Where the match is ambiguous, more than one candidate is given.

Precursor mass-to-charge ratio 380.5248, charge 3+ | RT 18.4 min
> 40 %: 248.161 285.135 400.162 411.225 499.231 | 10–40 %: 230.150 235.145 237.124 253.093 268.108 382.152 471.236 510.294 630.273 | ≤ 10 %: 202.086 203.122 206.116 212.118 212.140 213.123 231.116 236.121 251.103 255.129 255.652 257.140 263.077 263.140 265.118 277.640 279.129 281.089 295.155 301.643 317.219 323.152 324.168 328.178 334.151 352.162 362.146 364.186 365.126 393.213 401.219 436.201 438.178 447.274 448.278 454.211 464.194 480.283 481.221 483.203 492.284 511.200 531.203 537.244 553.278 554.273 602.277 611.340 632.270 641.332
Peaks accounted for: y2 +TK at 248.161, y3 +Y at 411.225, y3++ at 206.116, y4 +V at 510.294, y4++ at 255.652, y5 +M at 641.332, b2 +FH at 285.135, b3 +D at 400.162, b4 +V at 499.231, b5 +M at 630.273, y2-H2O at 230.150, y3-H2O at 393.213, y4-H2O at 492.284, b3-H2O at 382.152, b4-H2O at 481.221, a2 at 257.140, a4 at 471.236, a5 at 602.277, internal VM-CO at 203.122, internal VM at 231.116, internal VY-CO at 235.145, internal YT-CO at 237.124, internal HD at 253.093, internal VY at 263.140, internal YT at 265.118, internal HDV at 352.162, internal VYT at 364.186, internal HDVM at 483.203
Candidate: FHDVMVYTK
Match probability: 99%
Molecular formula: C53H78N12O14S
Precursor mass error: +3.9 ppm
Backbone bonds with an ion: 6 of 8
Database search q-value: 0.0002
Observed mass: 1138.553 Da
Order not shown by the fragments: F1-H2, T8-K9

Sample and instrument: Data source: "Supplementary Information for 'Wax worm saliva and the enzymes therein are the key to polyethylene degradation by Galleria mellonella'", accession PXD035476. Source species: Galleria mellonella. The sample: material: saliva; time: larva; medium: beeswax. Protease: trypsin. The instrument used was Q Exactive HF.